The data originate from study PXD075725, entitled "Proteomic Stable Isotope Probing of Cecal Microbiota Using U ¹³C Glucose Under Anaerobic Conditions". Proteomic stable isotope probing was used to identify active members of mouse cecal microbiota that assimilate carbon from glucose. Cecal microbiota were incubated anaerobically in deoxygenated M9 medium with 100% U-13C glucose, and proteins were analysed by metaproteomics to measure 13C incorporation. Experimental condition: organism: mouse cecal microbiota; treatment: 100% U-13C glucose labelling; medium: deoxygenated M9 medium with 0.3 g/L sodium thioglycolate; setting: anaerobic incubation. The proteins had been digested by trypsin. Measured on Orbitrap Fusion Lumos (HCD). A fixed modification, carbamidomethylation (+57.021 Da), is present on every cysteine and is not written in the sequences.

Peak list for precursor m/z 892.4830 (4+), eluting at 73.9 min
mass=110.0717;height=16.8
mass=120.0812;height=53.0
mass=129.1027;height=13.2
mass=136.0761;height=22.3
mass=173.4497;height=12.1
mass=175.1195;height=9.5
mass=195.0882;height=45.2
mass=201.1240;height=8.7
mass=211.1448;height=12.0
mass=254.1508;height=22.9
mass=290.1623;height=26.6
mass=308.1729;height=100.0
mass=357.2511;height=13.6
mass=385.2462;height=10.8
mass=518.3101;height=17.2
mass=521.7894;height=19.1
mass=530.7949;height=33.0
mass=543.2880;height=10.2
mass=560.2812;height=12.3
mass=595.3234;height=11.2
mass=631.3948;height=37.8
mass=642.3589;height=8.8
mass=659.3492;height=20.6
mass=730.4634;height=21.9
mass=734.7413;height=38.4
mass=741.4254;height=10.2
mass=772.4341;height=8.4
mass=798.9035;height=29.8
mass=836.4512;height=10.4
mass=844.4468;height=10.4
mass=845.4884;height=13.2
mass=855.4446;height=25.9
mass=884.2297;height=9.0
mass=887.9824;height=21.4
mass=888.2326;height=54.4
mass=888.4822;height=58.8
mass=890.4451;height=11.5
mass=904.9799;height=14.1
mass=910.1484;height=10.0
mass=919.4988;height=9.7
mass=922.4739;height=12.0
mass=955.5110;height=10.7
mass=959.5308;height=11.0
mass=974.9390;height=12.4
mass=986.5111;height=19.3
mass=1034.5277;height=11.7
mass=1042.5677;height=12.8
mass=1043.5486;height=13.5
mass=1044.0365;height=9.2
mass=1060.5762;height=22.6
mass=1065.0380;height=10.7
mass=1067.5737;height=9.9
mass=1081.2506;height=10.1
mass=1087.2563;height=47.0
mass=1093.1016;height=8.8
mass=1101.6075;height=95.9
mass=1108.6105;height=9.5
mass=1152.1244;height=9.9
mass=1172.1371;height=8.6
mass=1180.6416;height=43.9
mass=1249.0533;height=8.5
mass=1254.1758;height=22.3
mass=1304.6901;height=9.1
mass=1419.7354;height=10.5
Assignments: y5 (543.29), y6 +V (642.36), y7 +V (741.43), y20^2 (1101.61), y20^3 (734.74), y21^2 +T (1152.12), y22^2 +G (1180.64), y23^2 +F (1254.18), y23^3 (836.45), y24^2 +T (1304.69), y30^3 (1087.26), b2 +HG (195.09), b3 +I (308.17), b5 +PL (518.31), b6 +I (631.39), b7 +V (730.46), b8 +D (845.49), b9 +N (959.53), b10 +T (1060.58), b10^2 (530.79), y1-H2O (129.10), y20-NH3^2 (1093.10), y22-NH3^2 (1172.14), b3-H2O (290.16), b10-H2O (1042.57), b10-NH3 (1043.55), b10-H2O^2 (521.79), b11-H2O^2 (595.32), precursor-H2O^4 (887.98), precursor-NH3^4 (888.23), int IP (211.14), imm(H) (110.07), imm(F) (120.08), imm(Y) (136.08), precursor-NH3^4 iso1 (888.48)
Ranked matches: {"HGIPLIVDNTFGTPYLIRPIEHGADVVVHSATK": "90%"}
Share of listed intensity explained: 72%
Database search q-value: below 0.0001
Order not shown by the fragments: H1-G2, P4-L5, P14-V26, H29-K33